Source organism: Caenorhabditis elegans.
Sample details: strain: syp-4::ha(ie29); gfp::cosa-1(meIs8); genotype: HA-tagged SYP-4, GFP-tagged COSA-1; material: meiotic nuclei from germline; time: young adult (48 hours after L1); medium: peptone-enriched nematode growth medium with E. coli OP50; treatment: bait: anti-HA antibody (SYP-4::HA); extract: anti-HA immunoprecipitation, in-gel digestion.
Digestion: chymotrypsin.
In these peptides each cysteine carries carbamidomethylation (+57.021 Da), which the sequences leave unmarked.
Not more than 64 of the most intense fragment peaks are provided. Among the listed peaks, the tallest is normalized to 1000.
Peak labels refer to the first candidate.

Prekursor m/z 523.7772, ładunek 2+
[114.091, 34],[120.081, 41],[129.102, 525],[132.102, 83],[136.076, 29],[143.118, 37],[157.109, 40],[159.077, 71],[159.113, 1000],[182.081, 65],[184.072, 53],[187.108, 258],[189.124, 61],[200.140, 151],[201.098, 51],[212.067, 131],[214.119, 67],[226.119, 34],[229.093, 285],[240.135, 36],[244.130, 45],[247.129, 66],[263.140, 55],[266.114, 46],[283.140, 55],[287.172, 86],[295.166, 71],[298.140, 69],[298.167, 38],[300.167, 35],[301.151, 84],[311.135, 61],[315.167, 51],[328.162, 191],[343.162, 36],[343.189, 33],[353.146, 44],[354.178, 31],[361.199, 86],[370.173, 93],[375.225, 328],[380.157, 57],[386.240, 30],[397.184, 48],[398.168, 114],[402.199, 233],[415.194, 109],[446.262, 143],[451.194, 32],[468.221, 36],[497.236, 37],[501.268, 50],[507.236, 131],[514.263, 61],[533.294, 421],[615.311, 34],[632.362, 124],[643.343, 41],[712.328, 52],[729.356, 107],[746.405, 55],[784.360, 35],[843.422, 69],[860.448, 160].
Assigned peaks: y1-H2O at 114.091, y1 at 132.102, internal SA at 159.077, a2 at 159.113, b2 at 187.108, internal AK at 200.140, internal NN-CO at 201.098, internal VN at 214.119, internal NN at 229.093, internal KD at 244.130, y2 at 247.129, b3-H2O at 283.140, internal SAK at 287.172, b3 at 301.151, internal AKD at 315.167, internal VNN at 328.162, y3 at 375.225, internal VSAK at 386.240, b4-H2O at 397.184, b4-NH3 at 398.168, internal SAKD at 402.199, b4 at 415.194, y4 at 446.262, b5-NH3 at 497.236, b5 at 514.263, y5 at 533.294, y6 at 632.362, y7 at 746.405, y8-NH3 at 843.422, y8 at 860.448
Peptide call: SVNNVSAKDL
Estimated confidence: confident
Modifications: none
Elemental formula: C43H75N13O17
Monoisotopic mass: 1045.5404 Da
Explained intensity: 66%
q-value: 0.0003
Source protein: Peptidase_M16 domain-containing protein (ucr-2.1, G5EDD1)
Residues: 192-201
Precursor neutral mass: 1045.540 Da